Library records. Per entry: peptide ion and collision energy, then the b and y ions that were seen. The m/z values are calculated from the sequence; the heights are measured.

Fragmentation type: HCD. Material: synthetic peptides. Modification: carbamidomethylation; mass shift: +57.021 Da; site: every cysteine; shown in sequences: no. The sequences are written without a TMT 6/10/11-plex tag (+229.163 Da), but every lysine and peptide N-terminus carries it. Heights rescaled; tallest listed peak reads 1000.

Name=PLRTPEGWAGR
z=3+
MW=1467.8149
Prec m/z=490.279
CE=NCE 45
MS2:
175.1190 : 970 y1
232.1404 : 210 y2
298.7077 : 260 b3^2+
303.1775 : 340 y3
327.2230 : 140 b1
349.2315 : 60 b4^2+
386.6905 : 40 y7^2+
397.7579 : 10 b5^2+
440.3070 : 570 b2
462.2792 : 170 b6^2+
489.2568 : 160 y4
490.7899 : 220 b7^2+
515.2649 : 20 y9^2+
546.2783 : 1000 y5
571.8069 : 20 y10^2+
583.8296 : 70 b8^2+
596.4081 : 30 b3
619.3481 : 20 b9^2+
675.3209 : 380 y6
772.3737 : 770 y7
873.4213 : 190 y8
923.5512 : 60 b6
980.5726 : 120 b7

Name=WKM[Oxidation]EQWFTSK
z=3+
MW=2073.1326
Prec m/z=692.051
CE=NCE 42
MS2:
376.2757 : 630 y1
387.2574 : 310 b2^2+
416.2495 : 340 b1
460.7751 : 30 b3^2+
463.3078 : 840 y2
525.2963 : 90 b4^2+
564.3555 : 1000 y3
589.3256 : 110 b5^2+
682.3653 : 30 b6^2+
711.4238 : 650 y4
773.5074 : 80 b2
897.5032 : 270 y5
1025.5618 : 60 y6
1154.6044 : 50 y7

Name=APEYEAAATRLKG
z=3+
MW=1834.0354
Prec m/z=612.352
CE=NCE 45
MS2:
301.2073 : 1000 b1
351.7448 : 40 y4^2+
398.2601 : 50 b2
402.2687 : 30 y5^2+
433.2972 : 370 y2
437.7872 : 20 y6^2+
473.3058 : 40 y7^2+
508.8243 : 220 y8^2+
527.3027 : 670 b3
546.3813 : 360 y3
573.3456 : 40 y9^2+
645.3380 : 30 b10^2+
654.8773 : 140 y10^2+
690.3660 : 340 b4
702.4824 : 10 y4
719.3986 : 40 y11^2+
767.9250 : 350 y12^2+
819.4086 : 320 b5
874.5671 : 60 y6
890.4457 : 140 b6
945.6043 : 70 y7
961.4828 : 60 b7
1016.6414 : 110 y8
1032.5199 : 30 b8
1133.5676 : 10 b9
1145.6840 : 90 y9
1308.7473 : 80 y10
1437.7899 : 30 y11

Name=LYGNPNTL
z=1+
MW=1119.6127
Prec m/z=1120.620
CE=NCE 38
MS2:
233.1496 : 20 y2
343.2543 : 1000 b1
444.2453 : 90 y4
506.3176 : 470 b2
563.3391 : 580 b3
677.3820 : 830 b4
774.4348 : 100 b5
888.4777 : 120 b6